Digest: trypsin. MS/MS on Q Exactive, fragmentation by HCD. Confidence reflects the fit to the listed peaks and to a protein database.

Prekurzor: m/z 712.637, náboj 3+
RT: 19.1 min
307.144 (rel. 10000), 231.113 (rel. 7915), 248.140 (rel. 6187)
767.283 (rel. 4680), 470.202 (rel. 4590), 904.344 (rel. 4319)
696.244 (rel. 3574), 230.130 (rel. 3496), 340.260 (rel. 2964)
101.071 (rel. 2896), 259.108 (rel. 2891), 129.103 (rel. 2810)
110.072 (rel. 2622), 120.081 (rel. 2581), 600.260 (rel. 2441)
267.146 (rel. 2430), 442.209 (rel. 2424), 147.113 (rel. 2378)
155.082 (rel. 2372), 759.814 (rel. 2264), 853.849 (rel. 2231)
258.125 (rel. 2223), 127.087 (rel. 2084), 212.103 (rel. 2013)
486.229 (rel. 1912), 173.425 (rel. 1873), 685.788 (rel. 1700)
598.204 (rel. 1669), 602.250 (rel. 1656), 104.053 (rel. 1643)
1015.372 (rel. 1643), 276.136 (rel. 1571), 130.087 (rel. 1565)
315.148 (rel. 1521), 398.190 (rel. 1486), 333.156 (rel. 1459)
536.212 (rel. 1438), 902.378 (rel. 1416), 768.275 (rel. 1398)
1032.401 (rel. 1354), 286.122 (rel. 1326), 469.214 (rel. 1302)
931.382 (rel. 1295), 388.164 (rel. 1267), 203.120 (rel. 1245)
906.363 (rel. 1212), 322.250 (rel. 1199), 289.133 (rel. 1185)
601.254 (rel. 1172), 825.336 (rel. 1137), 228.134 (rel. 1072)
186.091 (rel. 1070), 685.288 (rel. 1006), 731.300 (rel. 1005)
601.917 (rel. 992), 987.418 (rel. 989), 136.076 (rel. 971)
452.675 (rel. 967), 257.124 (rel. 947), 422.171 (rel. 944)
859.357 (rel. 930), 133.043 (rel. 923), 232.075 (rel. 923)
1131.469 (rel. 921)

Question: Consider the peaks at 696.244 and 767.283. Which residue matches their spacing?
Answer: Spacing 71.039 -> alanine (A), residue mass 71.037.

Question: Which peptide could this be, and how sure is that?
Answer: QFGPGMMQQVQHAC(+57.02)NDC(+57.02)K
Estimated probability: 99%

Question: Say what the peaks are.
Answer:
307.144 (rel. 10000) y2, 231.113 (rel. 7915) none, 248.140 (rel. 6187) a2
767.283 (rel. 4680) y6, 470.202 (rel. 4590) b5-NH3, 904.344 (rel. 4319) y7
696.244 (rel. 3574) y5, 230.130 (rel. 3496) none, 340.260 (rel. 2964) none
101.071 (rel. 2896) a1, 259.108 (rel. 2891) b2-NH3, 129.103 (rel. 2810) y1-H2O
110.072 (rel. 2622) immonium H, 120.081 (rel. 2581) immonium F, 600.260 (rel. 2441) b6-H2O
267.146 (rel. 2430) none, 442.209 (rel. 2424) none, 147.113 (rel. 2378) y1
155.082 (rel. 2372) internal GP, 759.814 (rel. 2264) y12²⁺, 853.849 (rel. 2231) y14²⁺
258.125 (rel. 2223) b2-H2O, 127.087 (rel. 2084) internal GP-CO, 212.103 (rel. 2013) internal GPG
486.229 (rel. 1912) none, 173.425 (rel. 1873) none, 685.788 (rel. 1700) y11-NH3²⁺
598.204 (rel. 1669) none, 602.250 (rel. 1656) y15³⁺ M+1, 104.053 (rel. 1643) immonium M
1015.372 (rel. 1643) y8-NH3, 276.136 (rel. 1571) b2, 130.087 (rel. 1565) y1-NH3
315.148 (rel. 1521) b3-H2O, 398.190 (rel. 1486) none, 333.156 (rel. 1459) b3
536.212 (rel. 1438) y4, 902.378 (rel. 1416) y15²⁺, 768.275 (rel. 1398) none
1032.401 (rel. 1354) y8, 286.122 (rel. 1326) internal PGM, 469.214 (rel. 1302) none
931.382 (rel. 1295) none, 388.164 (rel. 1267) internal MQQ, 203.120 (rel. 1245) none
906.363 (rel. 1212) none, 322.250 (rel. 1199) none, 289.133 (rel. 1185) y2-H2O
601.254 (rel. 1172) none, 825.336 (rel. 1137) y13²⁺, 228.134 (rel. 1072) internal QV
186.091 (rel. 1070) none, 685.288 (rel. 1006) y11-H2O²⁺, 731.300 (rel. 1005) b7-H2O
601.917 (rel. 992) y15³⁺, 987.418 (rel. 989) b9-H2O, 136.076 (rel. 971) none
452.675 (rel. 967) y7²⁺, 257.124 (rel. 947) internal QQ, 422.171 (rel. 944) y3
859.357 (rel. 930) b8-H2O, 133.043 (rel. 923) immonium C(cam), 232.075 (rel. 923) internal AC(+57.02)
1131.469 (rel. 921) y9